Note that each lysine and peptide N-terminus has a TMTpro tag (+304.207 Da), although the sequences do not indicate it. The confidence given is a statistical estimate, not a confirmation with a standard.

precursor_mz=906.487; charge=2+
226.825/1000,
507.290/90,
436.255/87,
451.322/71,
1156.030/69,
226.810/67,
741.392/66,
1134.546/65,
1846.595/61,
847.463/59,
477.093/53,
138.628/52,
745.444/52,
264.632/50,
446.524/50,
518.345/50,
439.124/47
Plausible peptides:
- MAYAMDFINK, 0.99
Formula: C70[13C]14H132N14[15N]4O21S2
Calculated monoisotopic mass: 1810.9607 Da
Share of listed intensity explained: 19%
Bond coverage: 5 of 9
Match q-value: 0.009
Measured neutral mass: 1810.959 Da
Fragment annotation:
m/z 507.290: b2
m/z 436.255: b1
m/z 451.322: y1
m/z 741.392: b4
m/z 1134.546: b7

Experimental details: Protease for the digest: trypsin. Data were collected on Orbitrap Fusion Lumos.